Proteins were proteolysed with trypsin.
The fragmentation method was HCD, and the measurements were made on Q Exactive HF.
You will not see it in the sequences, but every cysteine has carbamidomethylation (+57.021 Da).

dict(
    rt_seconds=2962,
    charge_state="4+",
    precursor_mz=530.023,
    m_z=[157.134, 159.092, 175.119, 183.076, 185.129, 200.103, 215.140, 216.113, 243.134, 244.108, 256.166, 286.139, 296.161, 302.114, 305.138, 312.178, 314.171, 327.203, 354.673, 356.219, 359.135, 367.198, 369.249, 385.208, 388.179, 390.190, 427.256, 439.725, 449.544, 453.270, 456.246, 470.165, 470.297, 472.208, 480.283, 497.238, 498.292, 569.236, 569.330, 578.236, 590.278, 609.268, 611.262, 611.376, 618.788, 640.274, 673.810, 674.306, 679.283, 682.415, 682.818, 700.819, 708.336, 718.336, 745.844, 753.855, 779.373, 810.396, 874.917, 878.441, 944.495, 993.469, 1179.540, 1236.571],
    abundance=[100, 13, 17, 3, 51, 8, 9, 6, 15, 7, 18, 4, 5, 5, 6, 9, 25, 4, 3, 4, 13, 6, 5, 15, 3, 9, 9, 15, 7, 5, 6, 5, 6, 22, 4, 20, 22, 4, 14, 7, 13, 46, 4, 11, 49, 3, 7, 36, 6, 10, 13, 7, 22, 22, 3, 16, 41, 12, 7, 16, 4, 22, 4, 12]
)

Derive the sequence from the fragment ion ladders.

For the precursor at m/z 530.023 in charge state 4+, the neutral mass is 2116.063 Da.

The y series is read from the C-terminus and starts from water plus a proton (19.018):
y1 175.119: +156.101 = R
y2 312.178: +137.059 = H
y3 472.208: +160.030 = C(+57.02)
y4 609.268: +137.060 = H
y5 708.336: +99.068 = V
y6 779.373: +71.037 = A
y7 878.441: +99.068 = V
y8 993.469: +115.028 = D
y9 1179.540: +186.071 = W
y10 1236.571: +57.031 = G
From the end of the y ladder to the whole peptide (MH+): 880.50 = a gap, not read here

Series: b; read from: N-terminus; start: a proton (1.007):
b2 185.129: +184.122 = possibly A + L/I (order not shown)
b3 256.166: +71.037 = A
b4 369.249: +113.083 = L/I
b5 498.292: +129.043 = E
b6 611.376: +113.084 = L/I
b7 682.415: +71.039 = A

Joining the ladders at b 682.415 and y 1236.571: 199.09 = possibly A + Q (order not shown)

Putting the steps together: [184.122 Da]ALELA[199.09 Da]GWDVAVHCHR. This is not a full sequence. L is written for L/I.

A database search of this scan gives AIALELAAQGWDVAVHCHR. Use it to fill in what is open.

AI accounts for the 184.122 gap (calc. 184.121).
AQ accounts for the 199.09 gap (calc. 199.096).
Whole peptide: calculated 2116.064 Da, measured 2116.063.

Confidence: very high, 99%
Peak annotations: a(2) at 157.134, immonium W at 159.092, y(1) at 175.119, b(2) at 185.129, internal-AQ at 200.103, internal-LE-CO at 215.140, internal-GW-CO at 216.113, internal-LE at 243.134, internal-GW at 244.108, b(3) at 256.166, internal-DVA at 286.139, internal-ALE-H2O at 296.161, internal-WD at 302.114, y(4)++ at 305.138, y(2) at 312.178, internal-ALE at 314.171, y(5)++ at 354.673, internal-LEL at 356.219, internal-GWD at 359.135, b(4) at 369.249, internal-ELAA at 385.208, y(6)++ at 390.190, internal-IALE at 427.256, y(7)++ at 439.725, a(5) at 470.297, y(3) at 472.208, b(5)-H2O at 480.283, y(8)++ at 497.238, b(5) at 498.292, y(9)++ at 590.278, y(4) at 609.268, b(6) at 611.376, y(10)++ at 618.788, y(11)-H2O++ at 673.810, y(11)-NH3++ at 674.306, b(7) at 682.415, y(11)++ at 682.818, y(5) at 708.336, y(12)++ at 718.336, y(13)++ at 753.855, y(6) at 779.373, y(14)++ at 810.396, y(15)++ at 874.917, y(7) at 878.441, y(8) at 993.469, y(9) at 1179.540, y(10) at 1236.571